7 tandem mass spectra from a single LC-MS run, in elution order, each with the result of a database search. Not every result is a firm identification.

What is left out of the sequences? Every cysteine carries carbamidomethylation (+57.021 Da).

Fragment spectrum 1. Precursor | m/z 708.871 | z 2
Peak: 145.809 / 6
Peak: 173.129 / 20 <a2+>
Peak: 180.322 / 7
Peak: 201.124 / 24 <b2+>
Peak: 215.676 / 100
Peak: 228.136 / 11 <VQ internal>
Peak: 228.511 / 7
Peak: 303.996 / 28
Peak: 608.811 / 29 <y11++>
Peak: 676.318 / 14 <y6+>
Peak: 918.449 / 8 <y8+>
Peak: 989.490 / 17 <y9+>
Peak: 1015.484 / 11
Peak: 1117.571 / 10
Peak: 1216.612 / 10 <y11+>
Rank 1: TVVQANKPDETSK
Reliability: 90%
Calculated mass: 1415.7256 Da

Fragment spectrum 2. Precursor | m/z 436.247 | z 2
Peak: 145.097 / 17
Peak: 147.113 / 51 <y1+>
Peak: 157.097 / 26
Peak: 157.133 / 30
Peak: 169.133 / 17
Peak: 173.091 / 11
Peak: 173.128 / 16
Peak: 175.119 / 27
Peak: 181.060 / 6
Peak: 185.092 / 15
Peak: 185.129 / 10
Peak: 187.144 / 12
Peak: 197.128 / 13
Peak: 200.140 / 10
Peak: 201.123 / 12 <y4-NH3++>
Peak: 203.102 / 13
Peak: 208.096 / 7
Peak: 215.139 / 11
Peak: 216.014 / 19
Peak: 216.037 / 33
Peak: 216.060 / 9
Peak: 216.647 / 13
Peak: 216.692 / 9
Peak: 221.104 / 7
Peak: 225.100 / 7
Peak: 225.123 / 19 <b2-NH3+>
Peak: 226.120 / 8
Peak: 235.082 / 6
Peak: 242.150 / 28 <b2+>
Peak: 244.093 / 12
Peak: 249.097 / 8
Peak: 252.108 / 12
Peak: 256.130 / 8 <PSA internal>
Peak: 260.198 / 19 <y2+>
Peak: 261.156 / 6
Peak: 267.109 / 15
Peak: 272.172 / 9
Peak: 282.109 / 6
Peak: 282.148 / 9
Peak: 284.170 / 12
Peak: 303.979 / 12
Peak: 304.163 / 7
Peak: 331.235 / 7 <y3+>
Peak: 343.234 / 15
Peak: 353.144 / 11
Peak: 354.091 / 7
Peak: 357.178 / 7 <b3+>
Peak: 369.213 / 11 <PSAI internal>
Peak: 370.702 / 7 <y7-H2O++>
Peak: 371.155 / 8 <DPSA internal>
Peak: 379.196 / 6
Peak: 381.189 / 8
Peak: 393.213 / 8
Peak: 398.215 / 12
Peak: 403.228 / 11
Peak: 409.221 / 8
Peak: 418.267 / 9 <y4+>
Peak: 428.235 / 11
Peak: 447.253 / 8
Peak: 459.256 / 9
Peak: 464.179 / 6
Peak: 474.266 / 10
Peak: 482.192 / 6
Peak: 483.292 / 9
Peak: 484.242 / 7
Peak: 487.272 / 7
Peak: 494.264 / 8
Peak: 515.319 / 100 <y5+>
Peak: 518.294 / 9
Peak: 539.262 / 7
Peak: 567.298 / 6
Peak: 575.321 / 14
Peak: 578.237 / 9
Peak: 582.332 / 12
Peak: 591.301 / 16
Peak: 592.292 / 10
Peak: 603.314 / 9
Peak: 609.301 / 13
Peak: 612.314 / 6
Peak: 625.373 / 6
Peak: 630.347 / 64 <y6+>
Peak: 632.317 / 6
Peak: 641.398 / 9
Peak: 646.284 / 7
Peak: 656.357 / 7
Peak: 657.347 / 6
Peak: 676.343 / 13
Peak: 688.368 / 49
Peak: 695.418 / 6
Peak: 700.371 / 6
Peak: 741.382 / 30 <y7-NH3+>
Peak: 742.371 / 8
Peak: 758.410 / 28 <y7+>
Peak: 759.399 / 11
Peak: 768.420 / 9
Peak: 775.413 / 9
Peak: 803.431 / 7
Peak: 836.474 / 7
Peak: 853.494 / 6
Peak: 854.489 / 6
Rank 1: LQDPSAIK
Reliability: 99%
Calculated mass: 870.4811 Da

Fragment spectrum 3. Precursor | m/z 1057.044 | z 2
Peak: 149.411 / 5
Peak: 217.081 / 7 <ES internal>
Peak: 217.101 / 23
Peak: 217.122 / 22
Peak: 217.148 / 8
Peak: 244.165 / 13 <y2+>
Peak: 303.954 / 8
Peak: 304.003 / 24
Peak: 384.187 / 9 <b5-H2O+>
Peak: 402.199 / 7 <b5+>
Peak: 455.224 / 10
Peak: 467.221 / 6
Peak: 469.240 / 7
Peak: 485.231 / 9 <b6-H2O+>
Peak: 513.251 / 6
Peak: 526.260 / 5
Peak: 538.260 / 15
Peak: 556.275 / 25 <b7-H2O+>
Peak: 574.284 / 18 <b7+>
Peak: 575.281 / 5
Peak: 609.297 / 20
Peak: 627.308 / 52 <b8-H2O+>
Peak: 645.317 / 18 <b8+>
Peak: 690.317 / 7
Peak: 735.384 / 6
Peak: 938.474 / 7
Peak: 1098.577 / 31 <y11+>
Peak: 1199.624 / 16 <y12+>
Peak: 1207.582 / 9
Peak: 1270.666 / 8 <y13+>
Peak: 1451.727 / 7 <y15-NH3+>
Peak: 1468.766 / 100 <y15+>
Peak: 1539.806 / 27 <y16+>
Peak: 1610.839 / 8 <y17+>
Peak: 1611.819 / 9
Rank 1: TAATGTAAPTATPAAQESGTIPK
Reliability: 90%
Calculated mass: 2112.0699 Da

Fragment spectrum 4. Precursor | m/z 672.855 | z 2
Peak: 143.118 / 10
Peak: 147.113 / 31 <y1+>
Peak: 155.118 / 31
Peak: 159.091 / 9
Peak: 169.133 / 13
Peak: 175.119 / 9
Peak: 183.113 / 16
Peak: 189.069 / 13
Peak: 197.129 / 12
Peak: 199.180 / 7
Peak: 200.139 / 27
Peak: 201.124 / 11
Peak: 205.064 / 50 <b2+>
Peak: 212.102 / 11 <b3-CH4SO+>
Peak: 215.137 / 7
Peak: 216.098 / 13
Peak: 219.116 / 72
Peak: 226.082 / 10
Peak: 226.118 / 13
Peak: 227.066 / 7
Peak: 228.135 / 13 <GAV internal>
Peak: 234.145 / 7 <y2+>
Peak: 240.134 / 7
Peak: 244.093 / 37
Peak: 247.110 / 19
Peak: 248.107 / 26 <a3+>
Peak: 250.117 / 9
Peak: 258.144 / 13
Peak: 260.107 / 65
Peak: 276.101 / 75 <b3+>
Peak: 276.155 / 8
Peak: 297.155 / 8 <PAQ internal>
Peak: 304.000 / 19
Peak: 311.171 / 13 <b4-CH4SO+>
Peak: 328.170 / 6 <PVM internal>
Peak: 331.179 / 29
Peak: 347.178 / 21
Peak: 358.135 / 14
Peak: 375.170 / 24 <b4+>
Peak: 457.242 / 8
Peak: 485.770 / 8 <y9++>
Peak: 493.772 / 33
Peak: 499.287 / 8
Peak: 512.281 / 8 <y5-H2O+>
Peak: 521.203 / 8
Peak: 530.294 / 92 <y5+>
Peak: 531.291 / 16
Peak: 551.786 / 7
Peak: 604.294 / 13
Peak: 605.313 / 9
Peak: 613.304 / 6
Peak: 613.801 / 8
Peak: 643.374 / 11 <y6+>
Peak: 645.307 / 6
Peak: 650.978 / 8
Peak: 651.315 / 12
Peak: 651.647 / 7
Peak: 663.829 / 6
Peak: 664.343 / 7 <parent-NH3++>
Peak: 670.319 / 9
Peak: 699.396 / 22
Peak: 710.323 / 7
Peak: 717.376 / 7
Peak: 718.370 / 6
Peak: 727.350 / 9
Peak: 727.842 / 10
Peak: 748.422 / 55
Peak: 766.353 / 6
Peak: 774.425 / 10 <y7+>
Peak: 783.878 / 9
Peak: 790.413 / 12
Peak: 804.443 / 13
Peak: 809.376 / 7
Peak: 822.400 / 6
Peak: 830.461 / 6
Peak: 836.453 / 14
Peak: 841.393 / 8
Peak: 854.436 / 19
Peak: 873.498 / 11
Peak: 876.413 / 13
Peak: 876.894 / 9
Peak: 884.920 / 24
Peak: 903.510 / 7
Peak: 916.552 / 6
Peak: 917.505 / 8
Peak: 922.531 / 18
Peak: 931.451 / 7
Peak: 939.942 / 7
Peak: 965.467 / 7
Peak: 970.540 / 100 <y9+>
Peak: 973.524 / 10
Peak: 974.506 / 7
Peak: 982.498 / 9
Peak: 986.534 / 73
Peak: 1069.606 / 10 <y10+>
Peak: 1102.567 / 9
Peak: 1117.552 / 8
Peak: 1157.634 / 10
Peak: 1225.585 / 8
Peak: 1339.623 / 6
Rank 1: M[+15.9949]GAVPVMIPAQSK
Reliability: 95%
Calculated mass: 1343.6941 Da

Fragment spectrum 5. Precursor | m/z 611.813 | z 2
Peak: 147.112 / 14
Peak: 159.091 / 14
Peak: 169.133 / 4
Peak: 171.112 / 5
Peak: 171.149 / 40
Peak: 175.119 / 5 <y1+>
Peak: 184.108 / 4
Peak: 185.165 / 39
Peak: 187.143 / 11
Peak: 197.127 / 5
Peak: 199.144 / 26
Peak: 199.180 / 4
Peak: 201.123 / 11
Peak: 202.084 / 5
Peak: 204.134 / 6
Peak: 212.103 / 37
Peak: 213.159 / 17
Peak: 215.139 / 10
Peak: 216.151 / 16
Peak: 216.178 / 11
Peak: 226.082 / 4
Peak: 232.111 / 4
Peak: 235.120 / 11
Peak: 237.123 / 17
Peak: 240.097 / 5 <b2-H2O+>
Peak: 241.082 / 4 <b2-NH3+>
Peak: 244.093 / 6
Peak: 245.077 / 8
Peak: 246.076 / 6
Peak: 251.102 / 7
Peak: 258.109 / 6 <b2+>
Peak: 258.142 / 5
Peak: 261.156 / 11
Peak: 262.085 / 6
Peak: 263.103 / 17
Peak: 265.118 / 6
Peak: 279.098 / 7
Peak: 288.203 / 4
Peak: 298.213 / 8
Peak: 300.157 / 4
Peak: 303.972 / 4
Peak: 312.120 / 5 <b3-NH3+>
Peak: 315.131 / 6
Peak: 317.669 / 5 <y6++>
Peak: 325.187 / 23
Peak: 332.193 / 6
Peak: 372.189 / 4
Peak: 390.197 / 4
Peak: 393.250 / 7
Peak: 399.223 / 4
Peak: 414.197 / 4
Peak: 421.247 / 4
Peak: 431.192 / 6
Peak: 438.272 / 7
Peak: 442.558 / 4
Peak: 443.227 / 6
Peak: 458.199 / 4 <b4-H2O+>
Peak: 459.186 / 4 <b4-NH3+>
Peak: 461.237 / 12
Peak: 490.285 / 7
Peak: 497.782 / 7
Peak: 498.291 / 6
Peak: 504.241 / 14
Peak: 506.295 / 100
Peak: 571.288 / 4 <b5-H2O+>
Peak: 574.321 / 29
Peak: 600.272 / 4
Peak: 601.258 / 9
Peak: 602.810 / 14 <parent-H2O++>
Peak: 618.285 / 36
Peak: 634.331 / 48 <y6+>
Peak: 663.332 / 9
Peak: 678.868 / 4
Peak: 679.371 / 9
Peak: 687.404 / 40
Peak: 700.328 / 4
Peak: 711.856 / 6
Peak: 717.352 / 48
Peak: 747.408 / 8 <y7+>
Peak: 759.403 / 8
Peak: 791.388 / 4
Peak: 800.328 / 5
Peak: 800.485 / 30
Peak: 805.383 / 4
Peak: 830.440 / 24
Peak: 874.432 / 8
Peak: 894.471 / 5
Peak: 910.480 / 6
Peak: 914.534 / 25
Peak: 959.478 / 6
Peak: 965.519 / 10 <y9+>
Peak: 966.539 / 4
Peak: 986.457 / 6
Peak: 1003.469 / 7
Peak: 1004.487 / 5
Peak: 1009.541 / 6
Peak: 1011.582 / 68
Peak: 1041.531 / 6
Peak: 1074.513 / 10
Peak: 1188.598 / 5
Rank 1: QEAFIPFSAGR
Reliability: 90%
Calculated mass: 1221.6142 Da
Probable co-eluting peptide: VVVAENFDEIVNNENK [z=3] - 147.11 = y1+, 199.14 = b2+, 261.16 = y2+, 298.21 = b3+, 390.20 = y3+, 498.29 = b5+, 504.24 = y4+, 618.29 = y5+, 717.35 = y6+, 759.40 = b7+, 830.44 = y7+, 874.43 = b8+, 959.48 = y8+, 1003.47 = b9+, 1074.51 = y9+

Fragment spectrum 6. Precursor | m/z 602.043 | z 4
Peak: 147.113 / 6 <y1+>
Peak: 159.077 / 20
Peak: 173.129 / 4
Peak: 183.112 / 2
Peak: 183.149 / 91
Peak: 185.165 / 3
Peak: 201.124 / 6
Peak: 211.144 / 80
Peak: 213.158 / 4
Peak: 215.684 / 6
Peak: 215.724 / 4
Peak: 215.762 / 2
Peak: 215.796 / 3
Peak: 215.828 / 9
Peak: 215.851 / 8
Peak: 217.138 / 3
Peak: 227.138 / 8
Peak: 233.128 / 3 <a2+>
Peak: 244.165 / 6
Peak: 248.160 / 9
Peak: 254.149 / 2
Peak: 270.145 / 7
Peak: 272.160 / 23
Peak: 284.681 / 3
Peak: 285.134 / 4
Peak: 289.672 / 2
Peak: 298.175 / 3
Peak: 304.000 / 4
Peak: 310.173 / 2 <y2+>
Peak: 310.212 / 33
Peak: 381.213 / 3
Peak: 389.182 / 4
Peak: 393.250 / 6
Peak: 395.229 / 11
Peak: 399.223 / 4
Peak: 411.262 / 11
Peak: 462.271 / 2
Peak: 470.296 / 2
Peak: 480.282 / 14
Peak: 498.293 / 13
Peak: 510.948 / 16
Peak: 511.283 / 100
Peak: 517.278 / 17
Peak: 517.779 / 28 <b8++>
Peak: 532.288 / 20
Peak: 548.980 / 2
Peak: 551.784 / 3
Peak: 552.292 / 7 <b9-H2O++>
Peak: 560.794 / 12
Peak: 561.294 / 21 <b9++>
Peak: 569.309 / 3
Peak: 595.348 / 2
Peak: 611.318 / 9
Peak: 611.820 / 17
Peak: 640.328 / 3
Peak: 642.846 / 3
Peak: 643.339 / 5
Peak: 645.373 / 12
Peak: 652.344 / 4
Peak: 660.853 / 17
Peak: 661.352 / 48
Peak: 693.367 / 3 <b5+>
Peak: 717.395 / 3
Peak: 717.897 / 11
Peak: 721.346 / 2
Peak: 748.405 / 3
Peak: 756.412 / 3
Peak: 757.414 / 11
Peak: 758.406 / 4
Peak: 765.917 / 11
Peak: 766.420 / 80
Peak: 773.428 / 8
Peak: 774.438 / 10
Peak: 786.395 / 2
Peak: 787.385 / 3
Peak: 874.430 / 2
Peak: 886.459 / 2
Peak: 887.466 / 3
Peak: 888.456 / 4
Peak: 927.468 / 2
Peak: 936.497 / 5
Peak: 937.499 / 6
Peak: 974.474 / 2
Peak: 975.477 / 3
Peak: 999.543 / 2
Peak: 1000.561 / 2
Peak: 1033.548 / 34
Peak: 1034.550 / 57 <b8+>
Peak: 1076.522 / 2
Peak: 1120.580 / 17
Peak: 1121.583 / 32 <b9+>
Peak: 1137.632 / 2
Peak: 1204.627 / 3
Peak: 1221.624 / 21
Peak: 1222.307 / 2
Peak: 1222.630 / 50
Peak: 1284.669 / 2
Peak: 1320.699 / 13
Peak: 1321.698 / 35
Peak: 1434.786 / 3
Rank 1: M[+15.9949]IIYRDLISHDEMFSDIYK
Reliability: 80%

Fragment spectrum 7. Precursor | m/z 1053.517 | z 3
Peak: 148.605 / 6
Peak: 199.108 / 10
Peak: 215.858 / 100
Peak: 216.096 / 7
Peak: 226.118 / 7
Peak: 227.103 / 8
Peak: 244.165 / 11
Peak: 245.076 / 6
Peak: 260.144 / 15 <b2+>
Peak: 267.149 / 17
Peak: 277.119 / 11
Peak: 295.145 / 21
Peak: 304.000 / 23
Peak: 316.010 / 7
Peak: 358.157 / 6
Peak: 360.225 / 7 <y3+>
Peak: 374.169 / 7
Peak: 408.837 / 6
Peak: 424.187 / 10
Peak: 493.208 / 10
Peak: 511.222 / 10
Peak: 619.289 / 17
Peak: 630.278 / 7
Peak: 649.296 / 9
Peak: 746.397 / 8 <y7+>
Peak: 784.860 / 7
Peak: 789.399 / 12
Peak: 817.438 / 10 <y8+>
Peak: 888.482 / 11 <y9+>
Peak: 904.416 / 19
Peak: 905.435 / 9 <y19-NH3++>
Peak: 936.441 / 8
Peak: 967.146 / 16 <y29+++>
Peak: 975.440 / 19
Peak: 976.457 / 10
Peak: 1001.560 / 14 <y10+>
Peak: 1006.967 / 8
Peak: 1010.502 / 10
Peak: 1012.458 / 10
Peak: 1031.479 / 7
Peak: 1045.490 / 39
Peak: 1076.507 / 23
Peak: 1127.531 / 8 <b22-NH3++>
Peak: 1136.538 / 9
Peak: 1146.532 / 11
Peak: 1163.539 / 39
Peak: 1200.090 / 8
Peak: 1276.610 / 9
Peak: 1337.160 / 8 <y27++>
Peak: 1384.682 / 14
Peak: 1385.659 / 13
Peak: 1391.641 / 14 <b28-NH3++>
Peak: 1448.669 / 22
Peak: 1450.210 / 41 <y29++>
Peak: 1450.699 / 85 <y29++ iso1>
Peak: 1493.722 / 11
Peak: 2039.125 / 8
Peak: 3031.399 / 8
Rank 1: MKPEFESAAEVLHGEGDSSGVLAAVDATVNK
Reliability: 60%

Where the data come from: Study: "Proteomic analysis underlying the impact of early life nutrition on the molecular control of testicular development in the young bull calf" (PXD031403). In terms of species, the sample is from Bos taurus. Proteolysis was carried out with trypsin. The peptide ions were fragmented by HCD; the mass spectrometer was Q Exactive.